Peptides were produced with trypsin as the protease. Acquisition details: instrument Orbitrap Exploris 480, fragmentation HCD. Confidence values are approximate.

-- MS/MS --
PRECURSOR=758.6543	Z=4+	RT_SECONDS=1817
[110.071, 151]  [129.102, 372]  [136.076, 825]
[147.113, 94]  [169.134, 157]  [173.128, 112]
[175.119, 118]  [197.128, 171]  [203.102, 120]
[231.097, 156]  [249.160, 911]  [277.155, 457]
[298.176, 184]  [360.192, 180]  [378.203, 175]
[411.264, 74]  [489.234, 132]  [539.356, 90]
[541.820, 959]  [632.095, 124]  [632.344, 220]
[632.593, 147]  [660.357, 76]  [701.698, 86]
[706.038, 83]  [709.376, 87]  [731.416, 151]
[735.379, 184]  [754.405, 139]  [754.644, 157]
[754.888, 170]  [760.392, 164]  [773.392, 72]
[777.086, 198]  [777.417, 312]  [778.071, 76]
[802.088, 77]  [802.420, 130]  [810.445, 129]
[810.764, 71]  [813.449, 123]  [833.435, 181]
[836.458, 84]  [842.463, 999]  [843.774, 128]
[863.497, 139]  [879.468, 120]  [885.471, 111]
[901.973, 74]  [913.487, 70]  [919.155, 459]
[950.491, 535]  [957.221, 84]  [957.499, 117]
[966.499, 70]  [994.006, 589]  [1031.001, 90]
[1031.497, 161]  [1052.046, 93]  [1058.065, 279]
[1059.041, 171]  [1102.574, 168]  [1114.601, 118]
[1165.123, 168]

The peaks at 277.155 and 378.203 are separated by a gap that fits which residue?
A gap of 101.048 fits threonine (T), residue mass 101.048.

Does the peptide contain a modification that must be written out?
None to report.

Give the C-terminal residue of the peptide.
Arginine, symbol R.

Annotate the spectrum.
175.119 is y1, 813.449 is y7, 541.820 is y9²⁺, 709.376 is y12²⁺, 833.435 is y14²⁺, 901.973 is y15²⁺, 950.491 is y16²⁺, 994.006 is y17²⁺, 1058.065 is y18²⁺, 1114.601 is y19²⁺, 1165.123 is y20²⁺, 777.086 is y20³⁺, 842.463 is y22³⁺, 885.471 is y23³⁺, 919.155 is y24³⁺, 277.155 is b2, 378.203 is b3, 360.192 is b3-H2O, 489.234 is b4-H2O, 249.160 is a2, 754.405 is parent-NH3⁴⁺, 169.134 is internal-PV-CO, 197.128 is internal-PV, 203.102 is internal-TE-CO, 231.097 is internal-TE, 298.176 is internal-PVT, 411.264 is internal-PVTL, 539.356 is internal-PVTLK, 110.071 is imm. H, 136.076 is imm. Y, 777.417 is y20³⁺ isotope

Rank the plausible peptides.
YLTEPVTLKSPHFTGYDLRPELTPTR [confident]

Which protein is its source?
Glycosyl hydrolase family 98 putative carbohydrate-binding module domain-containing protein (Amuc_0026, B2UL84), residues 293 to 318.

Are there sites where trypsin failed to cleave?
1 skipped, after K9.

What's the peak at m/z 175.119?
m/z 175.119 is labelled y1, which refers to the last residue (R), charge 1+.